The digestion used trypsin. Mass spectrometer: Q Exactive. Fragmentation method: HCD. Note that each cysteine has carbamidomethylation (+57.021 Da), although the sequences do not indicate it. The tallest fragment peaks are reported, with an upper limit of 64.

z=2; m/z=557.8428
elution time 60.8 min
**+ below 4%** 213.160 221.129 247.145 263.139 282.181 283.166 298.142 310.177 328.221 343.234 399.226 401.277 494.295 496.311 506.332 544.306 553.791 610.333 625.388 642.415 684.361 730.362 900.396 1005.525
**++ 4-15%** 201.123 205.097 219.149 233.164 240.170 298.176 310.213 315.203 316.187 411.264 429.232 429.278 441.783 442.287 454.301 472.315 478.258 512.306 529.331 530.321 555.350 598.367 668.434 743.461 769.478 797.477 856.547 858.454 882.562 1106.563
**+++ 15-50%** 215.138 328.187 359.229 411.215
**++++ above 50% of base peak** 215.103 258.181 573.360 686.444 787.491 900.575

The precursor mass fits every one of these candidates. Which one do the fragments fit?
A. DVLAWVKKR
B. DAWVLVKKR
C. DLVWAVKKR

A.

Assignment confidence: 0.95
Marked peaks: 215.103 b2 | 310.177 b3-18 | 328.187 b3 | 399.226 b4 | 787.491 y6 | 900.575 y7
Probably co-isolated: GFVFITFKEEEPVK, charge 3, m/z 557.30; its peaks: 205.097 b2 | 343.234 y3 | 730.362 y6 | 858.454 y7 | 1005.525 y8